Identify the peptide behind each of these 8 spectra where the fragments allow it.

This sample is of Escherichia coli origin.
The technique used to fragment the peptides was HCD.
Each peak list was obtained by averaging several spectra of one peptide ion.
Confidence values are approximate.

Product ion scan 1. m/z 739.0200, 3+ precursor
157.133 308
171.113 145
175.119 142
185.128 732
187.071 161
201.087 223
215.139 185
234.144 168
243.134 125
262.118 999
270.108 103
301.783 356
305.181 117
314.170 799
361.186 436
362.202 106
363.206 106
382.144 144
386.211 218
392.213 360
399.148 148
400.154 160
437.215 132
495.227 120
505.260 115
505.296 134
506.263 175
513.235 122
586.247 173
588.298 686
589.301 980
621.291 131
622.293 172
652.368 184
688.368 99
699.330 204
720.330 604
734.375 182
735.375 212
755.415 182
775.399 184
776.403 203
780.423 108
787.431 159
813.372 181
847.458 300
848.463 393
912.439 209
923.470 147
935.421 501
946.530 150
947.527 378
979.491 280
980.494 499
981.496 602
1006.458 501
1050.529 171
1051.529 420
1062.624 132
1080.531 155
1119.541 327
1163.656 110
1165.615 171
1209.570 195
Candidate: YHFPGPNSTYGAFSVPTSGTK, 90%
Molecular formula: C102H143N25O31 | Calculated mass: 2214.0382 Da | Matched intensity: 14%
Peaks accounted for:
157.133 308 ?
171.113 145 ?
175.119 142 ?
185.128 732 ?
187.071 161 ?
201.087 223 ?
215.139 185 ?
234.144 168 ?
243.134 125 ?
262.118 999 ?
270.108 103 ?
301.783 356 ?
305.181 117 y3
314.170 799 ?
361.186 436 ?
362.202 106 ?
363.206 106 ?
382.144 144 ?
386.211 218 ?
392.213 360 y4
399.148 148 ?
400.154 160 ?
437.215 132 ?
495.227 120 ?
505.260 115 ?
505.296 134 ?
506.263 175 ?
513.235 122 ?
586.247 173 ?
588.298 686 ?
589.301 980 ?
621.291 131 ?
622.293 172 ?
652.368 184 ?
688.368 99 ?
699.330 204 b6
720.330 604 b13(2+)
734.375 182 ?
735.375 212 ?
755.415 182 ?
775.399 184 ?
776.403 203 y8
780.423 108 ?
787.431 159 ?
813.372 181 b7
847.458 300 ?
848.463 393 ?
912.439 209 b17(2+)
923.470 147 y9
935.421 501 ?
946.530 150 ?
947.527 378 ?
979.491 280 ?
980.494 499 ?
981.496 602 ?
1006.458 501 ?
1050.529 171 ?
1051.529 420 y11
1062.624 132 ?
1080.531 155 ?
1119.541 327 ?
1163.656 110 ?
1165.615 171 ?
1209.570 195 ?

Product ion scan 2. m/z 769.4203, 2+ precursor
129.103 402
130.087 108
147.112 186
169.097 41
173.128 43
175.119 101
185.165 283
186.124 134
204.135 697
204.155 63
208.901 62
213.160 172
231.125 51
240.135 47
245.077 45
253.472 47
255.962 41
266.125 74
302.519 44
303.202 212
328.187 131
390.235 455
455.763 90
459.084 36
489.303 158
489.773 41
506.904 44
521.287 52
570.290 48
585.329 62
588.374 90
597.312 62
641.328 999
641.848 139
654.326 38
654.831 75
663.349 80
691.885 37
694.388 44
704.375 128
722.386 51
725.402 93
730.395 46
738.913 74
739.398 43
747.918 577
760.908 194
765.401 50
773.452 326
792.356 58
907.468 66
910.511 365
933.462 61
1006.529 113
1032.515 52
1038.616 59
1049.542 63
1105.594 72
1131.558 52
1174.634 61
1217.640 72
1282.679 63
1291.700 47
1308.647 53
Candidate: LVDEK[Carbamyl]HGQVVSVGK, 98%
Molecular formula: C66H112N20O22 | Calculated mass: 1536.8260 Da | Matched intensity: 55%
Peaks accounted for:
129.103 402 y1-18
130.087 108 y1-17
147.112 186 y1
169.097 41 ?
173.128 43 ?
175.119 101 ?
185.165 283 a2
186.124 134 y2-18
204.135 697 y2
204.155 63 ?
208.901 62 ?
213.160 172 b2
231.125 51 ?
240.135 47 ?
245.077 45 internal-DE
253.472 47 ?
255.962 41 ?
266.125 74 ?
302.519 44 ?
303.202 212 y3
328.187 131 b3
390.235 455 y4
455.763 90 y9(2+)
459.084 36 ?
489.303 158 y5
489.773 41 ?
506.904 44 ?
521.287 52 ?
570.290 48 ?
585.329 62 ?
588.374 90 y6
597.312 62 y11-17(2+)
641.328 999 ?
641.848 139 ?
654.326 38 ?
654.831 75 y12-17(2+)
663.349 80 y12(2+)
691.885 37 ?
694.388 44 ?
704.375 128 y13-17(2+)
722.386 51 ?
725.402 93 ?
730.395 46 ?
738.913 74 ?
739.398 43 ?
747.918 577 ?
760.908 194 precursor-17(2+)
765.401 50 ?
773.452 326 y8
792.356 58 ?
907.468 66 ?
910.511 365 y9
933.462 61 ?
1006.529 113 ?
1032.515 52 b9-17
1038.616 59 ?
1049.542 63 b9
1105.594 72 ?
1131.558 52 ?
1174.634 61 ?
1217.640 72 b11-18
1282.679 63 ?
1291.700 47 ?
1308.647 53 y12-17

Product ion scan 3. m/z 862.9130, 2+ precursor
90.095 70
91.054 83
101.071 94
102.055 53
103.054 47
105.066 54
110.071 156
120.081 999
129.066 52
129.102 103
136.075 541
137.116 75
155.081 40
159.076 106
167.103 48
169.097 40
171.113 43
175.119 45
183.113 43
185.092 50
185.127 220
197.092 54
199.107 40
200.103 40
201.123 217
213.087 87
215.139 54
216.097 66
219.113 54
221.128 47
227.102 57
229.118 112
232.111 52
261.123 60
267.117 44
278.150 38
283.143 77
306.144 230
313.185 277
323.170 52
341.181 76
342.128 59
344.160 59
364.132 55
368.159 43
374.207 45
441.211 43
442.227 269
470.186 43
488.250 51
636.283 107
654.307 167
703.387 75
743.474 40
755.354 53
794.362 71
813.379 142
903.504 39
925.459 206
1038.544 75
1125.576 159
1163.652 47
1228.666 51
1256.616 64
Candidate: TGFYMSLIGTPDEQR[Label:13C(6)15N(4)], 99%
Molecular formula: C69[13C]6H115N15[15N]4O25S | Calculated mass: 1723.8115 Da | Matched intensity: 64%
Peaks accounted for:
90.095 70 ?
91.054 83 ?
101.071 94 imm(Q)
102.055 53 imm(E)
103.054 47 ?
105.066 54 ?
110.071 156 ?
120.081 999 imm(F)
129.066 52 ?
129.102 103 ?
136.075 541 imm(Y)
137.116 75 ?
155.081 40 ?
159.076 106 b2
167.103 48 ?
169.097 40 ?
171.113 43 internal-IG
175.119 45 ?
183.113 43 internal-SL-18
185.092 50 internal-PD-28
185.127 220 y1
197.092 54 ?
199.107 40 internal-TP
200.103 40 ?
201.123 217 internal-SL
213.087 87 internal-PD
215.139 54 ?
216.097 66 ?
219.113 54 ?
221.128 47 ?
227.102 57 ?
229.118 112 ?
232.111 52 ?
261.123 60 ?
267.117 44 ?
278.150 38 a3
283.143 77 ?
306.144 230 b3
313.185 277 y2
323.170 52 ?
341.181 76 ?
342.128 59 internal-PDE
344.160 59 ?
364.132 55 ?
368.159 43 internal-GFY
374.207 45 ?
441.211 43 ?
442.227 269 y3
470.186 43 internal-PDEQ
488.250 51 ?
636.283 107 ?
654.307 167 y5
703.387 75 ?
743.474 40 ?
755.354 53 y6
794.362 71 y7-18
813.379 142 ?
903.504 39 ?
925.459 206 y8
1038.544 75 y9
1125.576 159 y10
1163.652 47 ?
1228.666 51 ?
1256.616 64 y11

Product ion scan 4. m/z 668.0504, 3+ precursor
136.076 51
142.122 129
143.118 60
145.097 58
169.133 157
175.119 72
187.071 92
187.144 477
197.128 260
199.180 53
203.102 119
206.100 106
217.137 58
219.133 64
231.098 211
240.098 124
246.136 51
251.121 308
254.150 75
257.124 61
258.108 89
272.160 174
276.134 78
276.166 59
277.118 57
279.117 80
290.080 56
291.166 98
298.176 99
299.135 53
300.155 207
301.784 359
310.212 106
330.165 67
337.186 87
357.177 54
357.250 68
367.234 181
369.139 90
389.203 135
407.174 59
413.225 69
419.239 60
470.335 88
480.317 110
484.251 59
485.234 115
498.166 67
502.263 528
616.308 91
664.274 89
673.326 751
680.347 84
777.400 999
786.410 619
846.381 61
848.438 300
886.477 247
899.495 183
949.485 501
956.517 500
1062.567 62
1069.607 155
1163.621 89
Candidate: ITTM[Oxidation]KKLTIGLIGNPNSGK, 99%
Molecular formula: C87H156N24O27S | Calculated mass: 2001.1292 Da | Matched intensity: 40%
Peaks accounted for:
136.076 51 ?
142.122 129 ?
143.118 60 ?
145.097 58 ?
169.133 157 ?
175.119 72 ?
187.071 92 ?
187.144 477 a2
197.128 260 b2-18
199.180 53 ?
203.102 119 ?
206.100 106 ?
217.137 58 ?
219.133 64 ?
231.098 211 ?
240.098 124 ?
246.136 51 ?
251.121 308 ?
254.150 75 internal-TIG-18
257.124 61 ?
258.108 89 ?
272.160 174 internal-TIG
276.134 78 ?
276.166 59 ?
277.118 57 ?
279.117 80 ?
290.080 56 ?
291.166 98 y3
298.176 99 b3-18
299.135 53 internal-PNS
300.155 207 ?
301.784 359 ?
310.212 106 ?
330.165 67 ?
337.186 87 ?
357.177 54 ?
357.250 68 ?
367.234 181 ?
369.139 90 ?
389.203 135 ?
407.174 59 ?
413.225 69 ?
419.239 60 ?
470.335 88 ?
480.317 110 ?
484.251 59 y5-18
485.234 115 y5-17
498.166 67 ?
502.263 528 y5
616.308 91 y6
664.274 89 ?
673.326 751 y7
680.347 84 ?
777.400 999 ?
786.410 619 y8
846.381 61 ?
848.438 300 ?
886.477 247 ?
899.495 183 y9
949.485 501 ?
956.517 500 y10
1062.567 62 ?
1069.607 155 y11
1163.621 89 ?

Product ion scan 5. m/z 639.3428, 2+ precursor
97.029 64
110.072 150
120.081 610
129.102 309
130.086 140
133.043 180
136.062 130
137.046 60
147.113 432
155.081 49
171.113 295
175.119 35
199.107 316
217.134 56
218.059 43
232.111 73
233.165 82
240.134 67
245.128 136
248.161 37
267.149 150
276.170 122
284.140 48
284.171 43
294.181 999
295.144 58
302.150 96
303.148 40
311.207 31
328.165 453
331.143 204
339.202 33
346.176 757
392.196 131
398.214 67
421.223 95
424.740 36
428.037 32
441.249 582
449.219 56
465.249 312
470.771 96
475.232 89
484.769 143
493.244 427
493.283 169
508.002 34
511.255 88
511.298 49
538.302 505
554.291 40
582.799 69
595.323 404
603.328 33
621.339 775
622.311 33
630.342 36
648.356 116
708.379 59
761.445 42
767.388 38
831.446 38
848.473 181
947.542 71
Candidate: LGC[Carbamidomethyl]VSLHLNHK, 65%; or LGC[Carbamidomethyl]VSIHLNHK, 30%
Peaks accounted for for the leading candidate:
97.029 64 ?
110.072 150 imm(H)
120.081 610 ?
129.102 309 y1-18
130.086 140 y1-17
133.043 180 imm(C(cam))
136.062 130 ?
137.046 60 ?
147.113 432 y1
155.081 49 ?
171.113 295 b2
175.119 35 ?
199.107 316 ?
217.134 56 ?
218.059 43 ?
232.111 73 ?
233.165 82 ?
240.134 67 ?
245.128 136 ?
248.161 37 ?
267.149 150 ?
276.170 122 ?
284.140 48 ?
284.171 43 y2
294.181 999 ?
295.144 58 ?
302.150 96 ?
303.148 40 a3
311.207 31 ?
328.165 453 ?
331.143 204 b3
339.202 33 ?
346.176 757 ?
392.196 131 ?
398.214 67 y3
421.223 95 ?
424.740 36 y7(2+)
428.037 32 ?
441.249 582 ?
449.219 56 ?
465.249 312 ?
470.771 96 ?
475.232 89 ?
484.769 143 ?
493.244 427 ?
493.283 169 y4-18
508.002 34 ?
511.255 88 ?
511.298 49 y4
538.302 505 ?
554.291 40 y9(2+)
582.799 69 y10(2+)
595.323 404 ?
603.328 33 ?
621.339 775 ?
622.311 33 ?
630.342 36 ?
648.356 116 y5
708.379 59 ?
761.445 42 y6
767.388 38 b7
831.446 38 y7-17
848.473 181 y7
947.542 71 y8

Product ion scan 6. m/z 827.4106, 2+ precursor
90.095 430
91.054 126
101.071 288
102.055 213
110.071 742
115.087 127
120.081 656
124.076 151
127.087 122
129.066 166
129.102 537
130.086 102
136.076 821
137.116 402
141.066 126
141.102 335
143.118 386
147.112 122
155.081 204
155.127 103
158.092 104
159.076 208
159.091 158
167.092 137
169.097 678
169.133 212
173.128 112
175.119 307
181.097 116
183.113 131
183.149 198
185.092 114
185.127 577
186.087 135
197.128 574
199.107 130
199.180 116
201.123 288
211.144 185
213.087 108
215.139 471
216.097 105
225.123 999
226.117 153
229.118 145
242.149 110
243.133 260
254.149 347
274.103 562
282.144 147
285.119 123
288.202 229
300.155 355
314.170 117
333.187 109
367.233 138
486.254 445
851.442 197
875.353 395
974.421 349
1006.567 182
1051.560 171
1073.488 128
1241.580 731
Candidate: ELGIPAVVGC[Carbamidomethyl]GDATER[Label:13C(6)15N(4)], 99%
Molecular formula: C62[13C]6H114N16[15N]4O25S | Calculated mass: 1652.8067 Da | Matched intensity: 30%
Peaks accounted for:
90.095 430 ?
91.054 126 ?
101.071 288 ?
102.055 213 a1
110.071 742 ?
115.087 127 ?
120.081 656 ?
124.076 151 ?
127.087 122 ?
129.066 166 ?
129.102 537 ?
130.086 102 ?
136.076 821 ?
137.116 402 ?
141.066 126 ?
141.102 335 ?
143.118 386 ?
147.112 122 ?
155.081 204 ?
155.127 103 ?
158.092 104 ?
159.076 208 ?
159.091 158 ?
167.092 137 ?
169.097 678 ?
169.133 212 ?
173.128 112 ?
175.119 307 ?
181.097 116 ?
183.113 131 ?
183.149 198 ?
185.092 114 ?
185.127 577 y1
186.087 135 ?
197.128 574 ?
199.107 130 ?
199.180 116 ?
201.123 288 ?
211.144 185 ?
213.087 108 ?
215.139 471 a2
216.097 105 ?
225.123 999 b2-18
226.117 153 ?
229.118 145 ?
242.149 110 ?
243.133 260 b2
254.149 347 ?
274.103 562 ?
282.144 147 b3-18
285.119 123 ?
288.202 229 ?
300.155 355 b3
314.170 117 y2
333.187 109 ?
367.233 138 internal-PAVV
486.254 445 y4
851.442 197 ?
875.353 395 y8
974.421 349 y9
1006.567 182 ?
1051.560 171 ?
1073.488 128 y10
1241.580 731 y12

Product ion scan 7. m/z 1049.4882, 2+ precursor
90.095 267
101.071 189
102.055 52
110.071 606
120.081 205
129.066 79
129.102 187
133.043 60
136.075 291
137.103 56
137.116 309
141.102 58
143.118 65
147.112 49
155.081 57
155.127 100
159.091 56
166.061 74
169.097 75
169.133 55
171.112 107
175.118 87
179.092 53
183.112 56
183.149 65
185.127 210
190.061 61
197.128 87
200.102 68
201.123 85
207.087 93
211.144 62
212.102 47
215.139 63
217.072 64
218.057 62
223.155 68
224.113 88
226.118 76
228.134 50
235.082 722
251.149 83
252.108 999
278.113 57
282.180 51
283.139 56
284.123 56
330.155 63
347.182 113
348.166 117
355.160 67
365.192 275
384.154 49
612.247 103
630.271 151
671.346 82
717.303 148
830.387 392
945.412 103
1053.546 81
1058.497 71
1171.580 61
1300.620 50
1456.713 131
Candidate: NHLN[Deamidated]GN[Deamidated]GVEIIDISPMGC[Carbamidomethyl]R, 60%
Peaks accounted for:
90.095 267 ?
101.071 189 ?
102.055 52 imm(E)
110.071 606 imm(H)
120.081 205 ?
129.066 79 ?
129.102 187 ?
133.043 60 imm(C(cam))
136.075 291 ?
137.103 56 ?
137.116 309 ?
141.102 58 ?
143.118 65 ?
147.112 49 ?
155.081 57 ?
155.127 100 ?
159.091 56 ?
166.061 74 ?
169.097 75 ?
169.133 55 ?
171.112 107 ?
175.118 87 y1
179.092 53 ?
183.112 56 ?
183.149 65 ?
185.127 210 ?
190.061 61 ?
197.128 87 ?
200.102 68 ?
201.123 85 ?
207.087 93 ?
211.144 62 ?
212.102 47 ?
215.139 63 ?
217.072 64 ?
218.057 62 ?
223.155 68 ?
224.113 88 a2
226.118 76 ?
228.134 50 ?
235.082 722 b2-17
251.149 83 ?
252.108 999 b2
278.113 57 ?
282.180 51 ?
283.139 56 ?
284.123 56 ?
330.155 63 ?
347.182 113 b3-18
348.166 117 b3-17
355.160 67 ?
365.192 275 b3
384.154 49 ?
612.247 103 ?
630.271 151 ?
671.346 82 ?
717.303 148 ?
830.387 392 ?
945.412 103 ?
1053.546 81 ?
1058.497 71 ?
1171.580 61 ?
1300.620 50 ?
1456.713 131 ?

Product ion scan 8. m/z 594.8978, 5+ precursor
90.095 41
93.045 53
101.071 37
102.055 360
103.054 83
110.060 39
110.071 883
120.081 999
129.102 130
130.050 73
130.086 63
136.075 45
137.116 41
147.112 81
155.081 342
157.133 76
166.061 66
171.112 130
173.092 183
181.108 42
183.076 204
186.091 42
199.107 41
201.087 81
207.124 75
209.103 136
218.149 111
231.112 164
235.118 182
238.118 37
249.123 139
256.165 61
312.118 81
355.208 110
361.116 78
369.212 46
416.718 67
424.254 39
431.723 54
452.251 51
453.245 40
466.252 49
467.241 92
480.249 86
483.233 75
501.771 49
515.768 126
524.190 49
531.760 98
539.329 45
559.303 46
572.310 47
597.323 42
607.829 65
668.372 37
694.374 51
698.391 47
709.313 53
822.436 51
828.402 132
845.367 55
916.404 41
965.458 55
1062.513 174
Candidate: EAEFPTGIM[Oxidation]LQQH[Acetyl]AIAIPHC[Carbamidomethyl]EAIHAK, 90%
Molecular formula: C131H204N36O39S2 | Calculated mass: 2969.4528 Da | Matched intensity: 67%
Peaks accounted for:
90.095 41 ?
93.045 53 ?
101.071 37 imm(Q)
102.055 360 a1
103.054 83 ?
110.060 39 ?
110.071 883 imm(H)
120.081 999 imm(F)
129.102 130 y1-18
130.050 73 ?
130.086 63 y1-17
136.075 45 ?
137.116 41 ?
147.112 81 y1
155.081 342 ?
157.133 76 ?
166.061 66 ?
171.112 130 internal-GI
173.092 183 a2
181.108 42 internal-HA-28
183.076 204 b2-18
186.091 42 ?
199.107 41 internal-PT
201.087 81 b2
207.124 75 internal-PH-28
209.103 136 internal-HA
218.149 111 y2
231.112 164 ?
235.118 182 internal-PH
238.118 37 ?
249.123 139 ?
256.165 61 internal-AIA
312.118 81 b3-18
355.208 110 y3
361.116 78 internal-C[Carbamidomethyl]EA
369.212 46 internal-PTGI
416.718 67 ?
424.254 39 ?
431.723 54 ?
452.251 51 ?
453.245 40 ?
466.252 49 ?
467.241 92 ?
480.249 86 ?
483.233 75 y8(2+)
501.771 49 ?
515.768 126 ?
524.190 49 internal-PHC[Carbamidomethyl]E
531.760 98 y9(2+)
539.329 45 y5
559.303 46 ?
572.310 47 ?
597.323 42 ?
607.829 65 ?
668.372 37 y6
694.374 51 ?
698.391 47 ?
709.313 53 ?
822.436 51 ?
828.402 132 y7
845.367 55 ?
916.404 41 ?
965.458 55 y8
1062.513 174 y9